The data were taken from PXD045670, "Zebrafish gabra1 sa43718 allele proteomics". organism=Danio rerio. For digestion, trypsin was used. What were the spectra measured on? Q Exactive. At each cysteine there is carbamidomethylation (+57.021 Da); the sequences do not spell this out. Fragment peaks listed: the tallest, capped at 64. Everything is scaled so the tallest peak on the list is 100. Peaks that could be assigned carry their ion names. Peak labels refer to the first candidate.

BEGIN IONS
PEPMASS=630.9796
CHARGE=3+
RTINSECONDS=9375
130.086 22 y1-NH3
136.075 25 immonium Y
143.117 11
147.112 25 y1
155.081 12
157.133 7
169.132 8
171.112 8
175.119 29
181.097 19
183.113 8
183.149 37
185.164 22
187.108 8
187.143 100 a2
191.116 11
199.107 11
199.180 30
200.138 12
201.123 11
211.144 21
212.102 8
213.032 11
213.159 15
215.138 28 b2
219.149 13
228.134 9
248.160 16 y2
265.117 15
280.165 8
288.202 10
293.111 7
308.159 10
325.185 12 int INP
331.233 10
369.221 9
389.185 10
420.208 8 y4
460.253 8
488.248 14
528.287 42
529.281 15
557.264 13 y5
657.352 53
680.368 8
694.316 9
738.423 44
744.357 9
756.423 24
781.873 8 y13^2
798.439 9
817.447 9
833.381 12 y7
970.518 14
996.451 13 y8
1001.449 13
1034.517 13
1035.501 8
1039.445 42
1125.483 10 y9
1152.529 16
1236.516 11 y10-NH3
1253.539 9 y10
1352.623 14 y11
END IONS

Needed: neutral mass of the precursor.
By the relation M = (m/z − 1.00728) × 3, M is 1889.917 Da.

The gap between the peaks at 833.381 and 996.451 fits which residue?
That is a gap of 163.070, so it matches tyrosine (Y) (residue mass 163.063).

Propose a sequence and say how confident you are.
TINPIVQEYFEHGDTK - 0.99
Likely co-fragmented peptide: AFTGREFDDLPLPQQR, charge 3, m/z 630.65; its peaks: y1 at 175.119 | y4 at 528.287 | y6 at 738.423 | b9 at 1039.445 | b10 at 1152.529